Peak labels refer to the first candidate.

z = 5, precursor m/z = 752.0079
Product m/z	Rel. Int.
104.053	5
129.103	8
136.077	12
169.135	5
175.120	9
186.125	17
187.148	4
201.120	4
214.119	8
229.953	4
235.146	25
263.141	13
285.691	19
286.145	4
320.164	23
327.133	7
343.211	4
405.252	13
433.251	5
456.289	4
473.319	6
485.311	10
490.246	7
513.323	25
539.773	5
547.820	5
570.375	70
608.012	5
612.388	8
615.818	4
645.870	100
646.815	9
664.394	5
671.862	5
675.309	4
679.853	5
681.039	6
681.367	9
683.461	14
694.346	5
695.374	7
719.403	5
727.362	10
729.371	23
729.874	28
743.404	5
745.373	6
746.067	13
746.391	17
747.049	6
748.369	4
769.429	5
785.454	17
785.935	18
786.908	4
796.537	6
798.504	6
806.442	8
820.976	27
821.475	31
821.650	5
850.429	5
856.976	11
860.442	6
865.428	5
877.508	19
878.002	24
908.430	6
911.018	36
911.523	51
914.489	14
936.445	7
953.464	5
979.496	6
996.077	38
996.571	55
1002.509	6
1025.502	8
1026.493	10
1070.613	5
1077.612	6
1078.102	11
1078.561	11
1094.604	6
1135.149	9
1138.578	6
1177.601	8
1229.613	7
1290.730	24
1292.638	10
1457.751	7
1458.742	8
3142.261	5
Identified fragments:
821.475  y16^2 M+1
820.976  y16^2
513.323  y5
878.002  y17^2 M+1
877.508  y17^2
785.454  y15^2
136.077  Imm-Y
1292.638  b14
175.120  y1
646.815  b14^2
129.103  a2
1177.601  b13
612.388  y6
936.445  b20-H2O^2
798.504  y8
908.430  b10
539.773  b12^2
343.211  y3
456.289  y4
ID: VGSGQGHAVDVAVDPVEGTNLLAYGRPNAISVVGIAPR (high, 90%)
Mods: none | Chemical formula: C164H267N49O52 | Calculated monoisotopic mass: 3754.9755 Da | Share of listed intensity explained: 20% | Residues the ladder does not order: V1-D10, V11-A12, P15-L21, Y24-I30, S31-V32, A36-P37
Probably mixed in: VYGLPLRDEGELDLLPGLKR/3 at m/z 751.76, with b2 263.141, b3 320.164, b4 433.251, y4 473.319, y5 570.375, y6 683.461

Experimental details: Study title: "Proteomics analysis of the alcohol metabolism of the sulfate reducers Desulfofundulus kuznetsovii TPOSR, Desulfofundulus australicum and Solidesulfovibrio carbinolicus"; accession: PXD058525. Sample conditions: material: cells; genotype: wild type; treatment: electron donor: ethanol; dose: 20 mM; medium: sulfate basal medium with cobalt and vitamin B12; time: mid-exponential phase. Digestion protease: trypsin. Measured on Orbitrap Exploris 480 (HCD).